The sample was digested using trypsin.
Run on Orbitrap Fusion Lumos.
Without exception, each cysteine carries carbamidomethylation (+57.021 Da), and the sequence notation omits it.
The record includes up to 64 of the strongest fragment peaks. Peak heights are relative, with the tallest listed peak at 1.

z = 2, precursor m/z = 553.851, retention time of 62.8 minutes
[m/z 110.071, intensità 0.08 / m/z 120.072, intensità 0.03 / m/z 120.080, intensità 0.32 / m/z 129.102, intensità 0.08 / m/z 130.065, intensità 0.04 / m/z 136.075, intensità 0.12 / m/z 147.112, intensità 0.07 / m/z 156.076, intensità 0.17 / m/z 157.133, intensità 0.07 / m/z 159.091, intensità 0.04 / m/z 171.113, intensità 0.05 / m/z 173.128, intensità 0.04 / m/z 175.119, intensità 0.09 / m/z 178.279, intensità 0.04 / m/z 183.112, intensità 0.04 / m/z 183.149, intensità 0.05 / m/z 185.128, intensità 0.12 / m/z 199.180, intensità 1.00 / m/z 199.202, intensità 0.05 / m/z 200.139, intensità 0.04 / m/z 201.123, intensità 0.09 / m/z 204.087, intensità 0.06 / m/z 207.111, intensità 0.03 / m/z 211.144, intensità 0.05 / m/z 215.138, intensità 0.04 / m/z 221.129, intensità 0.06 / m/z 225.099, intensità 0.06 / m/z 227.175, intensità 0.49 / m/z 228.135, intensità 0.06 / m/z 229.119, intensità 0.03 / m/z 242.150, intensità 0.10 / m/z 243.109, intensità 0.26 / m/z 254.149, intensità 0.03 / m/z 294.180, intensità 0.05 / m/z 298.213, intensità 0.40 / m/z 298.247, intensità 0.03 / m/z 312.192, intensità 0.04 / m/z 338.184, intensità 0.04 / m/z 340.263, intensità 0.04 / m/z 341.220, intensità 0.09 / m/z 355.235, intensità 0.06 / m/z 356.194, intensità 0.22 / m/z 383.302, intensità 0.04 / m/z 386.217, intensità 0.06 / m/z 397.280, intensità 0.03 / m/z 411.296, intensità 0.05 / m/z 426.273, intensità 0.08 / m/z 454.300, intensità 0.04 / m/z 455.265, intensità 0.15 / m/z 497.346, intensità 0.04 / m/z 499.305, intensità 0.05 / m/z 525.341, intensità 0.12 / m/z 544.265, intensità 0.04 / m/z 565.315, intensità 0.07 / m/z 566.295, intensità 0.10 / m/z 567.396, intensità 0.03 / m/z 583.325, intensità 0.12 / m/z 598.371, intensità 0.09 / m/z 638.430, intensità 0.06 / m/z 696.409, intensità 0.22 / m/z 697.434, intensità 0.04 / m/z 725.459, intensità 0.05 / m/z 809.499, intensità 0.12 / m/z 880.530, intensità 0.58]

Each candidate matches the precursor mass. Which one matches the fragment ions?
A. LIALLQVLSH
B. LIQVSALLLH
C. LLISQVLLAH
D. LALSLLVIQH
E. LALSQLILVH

A, namely LIALLQVLSH. Match counts for b and y ions: 11 for A, 6 for B, 4 for C, 4 for D and 4 for E.

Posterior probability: 0.99
Fragment matches:
ion	m/z
imm H	110.07
y1	156.08
int. IA-CO	157.13
int. LS-CO	173.13
int. LS-H2O	183.11
int. IA	185.13
a2	199.18
int. QV-CO	200.14
int. LS	201.12
y2-H2O	225.10
b2	227.18
int. QV	228.14
int. LQ	242.15
y2	243.11
b3	298.21
y3-H2O	338.18
int. LQV	341.22
int. LLQ	355.24
y3	356.19
a4	383.30
b4	411.30
int. ALLQ	426.27
y4	455.27
y5-H2O	565.32
y5-NH3	566.30
y5	583.33
y6	696.41
y7	809.50
y8	880.53